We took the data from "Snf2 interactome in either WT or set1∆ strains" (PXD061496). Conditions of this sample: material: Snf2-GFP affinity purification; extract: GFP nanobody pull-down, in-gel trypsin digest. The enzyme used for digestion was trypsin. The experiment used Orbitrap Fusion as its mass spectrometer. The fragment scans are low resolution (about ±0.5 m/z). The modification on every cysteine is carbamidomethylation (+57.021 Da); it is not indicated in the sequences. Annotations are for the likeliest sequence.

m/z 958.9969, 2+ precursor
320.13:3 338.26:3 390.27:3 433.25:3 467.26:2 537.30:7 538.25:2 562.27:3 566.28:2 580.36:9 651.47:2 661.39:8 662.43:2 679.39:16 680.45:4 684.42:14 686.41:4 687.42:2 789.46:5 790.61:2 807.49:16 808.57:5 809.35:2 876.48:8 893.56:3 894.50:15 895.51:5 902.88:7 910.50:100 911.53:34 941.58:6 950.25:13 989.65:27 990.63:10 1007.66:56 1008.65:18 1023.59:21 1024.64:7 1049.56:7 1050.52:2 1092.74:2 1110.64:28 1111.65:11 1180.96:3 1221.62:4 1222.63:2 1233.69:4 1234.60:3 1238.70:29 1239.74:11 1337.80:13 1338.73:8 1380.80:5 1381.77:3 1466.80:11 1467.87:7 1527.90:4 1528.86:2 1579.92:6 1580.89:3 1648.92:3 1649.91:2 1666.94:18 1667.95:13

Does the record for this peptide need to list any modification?
None.

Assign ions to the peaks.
{"320.13": "b3-H2O", "338.26": "b3", "390.27": "y3", "433.25": "b4-H2O", "537.30": "y4", "538.25": "y4 iso1", "562.27": "b5-H2O", "580.36": "b5", "651.47": "a6", "661.39": "b6-H2O", "679.39": "b6", "680.45": "b6 iso1", "684.42": "y5", "789.46": "b7-H2O", "807.49": "b7", "808.57": "b7 iso1", "876.48": "b8-H2O", "894.50": "b8", "895.51": "b8 iso1", "910.50": "y7", "911.53": "y7 iso1", "950.25": "p-H2O 2+", "989.65": "b9-H2O", "1007.66": "b9", "1008.65": "b9 iso1", "1023.59": "y8", "1024.64": "y8 iso1", "1092.74": "y9-H2O", "1110.64": "y9", "1111.65": "y9 iso1", "1221.62": "y10-NH3", "1222.63": "y10-NH3 iso1", "1233.69": "b11", "1234.60": "b11 iso1", "1238.70": "y10", "1239.74": "y10 iso1", "1337.80": "y11", "1338.73": "y11 iso1", "1380.80": "b12", "1381.77": "b12 iso1", "1466.80": "y12", "1467.87": "y12 iso1", "1527.90": "b13", "1528.86": "b13 iso1", "1579.92": "y13", "1580.89": "y13 iso1", "1648.92": "y14-H2O", "1666.94": "y14", "1667.95": "y14 iso1"}

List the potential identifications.
1. IHSIEVQSLPEFFTNR | 99%